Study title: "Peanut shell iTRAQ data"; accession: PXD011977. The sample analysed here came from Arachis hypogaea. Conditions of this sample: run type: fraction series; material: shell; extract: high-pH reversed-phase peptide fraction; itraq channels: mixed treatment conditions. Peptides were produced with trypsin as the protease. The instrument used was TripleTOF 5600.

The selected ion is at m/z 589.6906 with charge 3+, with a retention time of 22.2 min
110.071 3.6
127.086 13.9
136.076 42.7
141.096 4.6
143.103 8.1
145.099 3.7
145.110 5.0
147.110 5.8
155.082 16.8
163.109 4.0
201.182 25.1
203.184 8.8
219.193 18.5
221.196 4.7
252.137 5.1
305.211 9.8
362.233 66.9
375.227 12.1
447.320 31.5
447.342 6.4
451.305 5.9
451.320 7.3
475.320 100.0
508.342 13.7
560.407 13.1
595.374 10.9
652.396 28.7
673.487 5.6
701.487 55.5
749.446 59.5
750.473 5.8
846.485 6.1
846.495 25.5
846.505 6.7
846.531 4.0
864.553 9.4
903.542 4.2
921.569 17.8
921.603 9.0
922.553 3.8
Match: (itraq8)-GILLYGPPGSGK(itraq8)
ID confidence: 99%
Competing matches: none found
Modifications: an iTRAQ 8-plex tag on the N-terminus and an iTRAQ 8-plex tag on K12 | Theoretical neutral mass: 1766.0552 Da | Error: -2.9 ppm | Bond coverage: 10 of 11 | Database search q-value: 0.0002 | Measured neutral mass: 1766.050 Da | Order taken from the database: none
Matched peaks: 451.320 [y1]; 508.342 [y2]; 595.374 [y3]; 652.396 [y4]; 749.446 [y5]; 375.227 [y5 2+]; 846.495 [y6]; 362.233 [b1]; 475.320 [b2]; 701.487 [b4]; 864.553 [b5]; 921.569 [b6]; 846.531 [b5-H2O]; 447.320 [a2]; 560.407 [a3]; 127.086 [int GP-CO]; 155.082 [int GP]; 136.076 [immonium Y]; 305.211 [cleaved tag]